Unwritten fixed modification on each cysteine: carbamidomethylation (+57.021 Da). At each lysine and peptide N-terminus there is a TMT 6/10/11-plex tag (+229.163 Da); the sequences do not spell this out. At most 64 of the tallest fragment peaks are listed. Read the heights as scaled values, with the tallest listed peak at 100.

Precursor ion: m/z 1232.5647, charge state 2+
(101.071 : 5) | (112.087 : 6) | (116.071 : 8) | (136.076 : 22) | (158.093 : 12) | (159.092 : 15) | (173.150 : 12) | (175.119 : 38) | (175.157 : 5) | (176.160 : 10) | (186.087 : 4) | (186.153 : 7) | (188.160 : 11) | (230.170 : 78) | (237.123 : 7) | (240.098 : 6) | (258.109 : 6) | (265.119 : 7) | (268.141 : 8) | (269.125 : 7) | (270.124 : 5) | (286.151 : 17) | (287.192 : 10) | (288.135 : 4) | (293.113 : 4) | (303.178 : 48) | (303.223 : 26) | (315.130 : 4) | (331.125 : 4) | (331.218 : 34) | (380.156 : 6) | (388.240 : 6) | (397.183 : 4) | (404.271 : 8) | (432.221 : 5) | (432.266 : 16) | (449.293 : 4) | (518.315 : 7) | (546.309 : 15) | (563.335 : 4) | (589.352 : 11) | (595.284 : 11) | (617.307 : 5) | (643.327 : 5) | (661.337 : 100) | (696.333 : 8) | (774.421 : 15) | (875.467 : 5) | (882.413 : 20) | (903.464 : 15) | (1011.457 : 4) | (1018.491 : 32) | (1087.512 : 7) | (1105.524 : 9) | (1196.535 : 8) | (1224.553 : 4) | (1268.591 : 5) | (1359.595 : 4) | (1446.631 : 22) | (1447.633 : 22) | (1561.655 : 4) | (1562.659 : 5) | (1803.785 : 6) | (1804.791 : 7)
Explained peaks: 175.119 is y1 +R, 303.178 is y2 +Q, 432.221 is y3 +E, 595.284 is y4 +Y, 696.333 is y5 +T, 882.413 is y6 +W, 1011.457 is y7 +E, 1196.535 is y9 +GQ, 1359.595 is y10 +Y, 1446.631 is y11 +S, 1561.655 is y12 +D, 1803.785 is y14 +LE, 331.218 is b1 +T, 432.266 is b2 +T, 546.309 is b3 +N, 661.337 is b4 +D, 774.421 is b5 +L, 903.464 is b6 +E, 1018.491 is b7 +D, 1105.524 is b8 +S, 1268.591 is b9 +Y, 158.093 is y1-NH3, 286.151 is y2-NH3, 643.327 is b4-H2O, 1087.512 is b8-H2O, 303.223 is a1, 404.271 is a2, 518.315 is a3, 875.467 is a6, 186.087 is internal GQ, 237.123 is internal TY-CO, 240.098 is internal QE-H2O, 258.109 is internal QE, 265.119 is internal TY, 270.124 is internal WT-H2O, 288.135 is internal WT, 293.113 is internal YE, 315.130 is internal GQE, 331.125 is internal TND, 101.071 is Imm-Q, 112.087 is Imm-R-NH3, 136.076 is Imm-Y, 159.092 is Imm-W, 230.170 is whole tag, 1447.633 is y11 isotope, 1562.659 is y12 isotope, 1804.791 is y14 isotope
Plausible peptides:
* TTNDLEDSYGQEWTYEQR	99%
Matched intensity: 86%
Bonds covered: 16 of 17
Protein: Sodium/potassium-transporting ATPase subunit alpha-2 (Atp1a2, Q6PIE5)
Precursor neutral mass: 2463.115 Da
Order not shown by the fragments: G10-Q11

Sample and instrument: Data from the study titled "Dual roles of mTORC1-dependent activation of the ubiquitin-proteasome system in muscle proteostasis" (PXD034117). The specimen is from Mus musculus. Protease used: trypsin. The mass spectrometer used for acquisition was Q Exactive HF.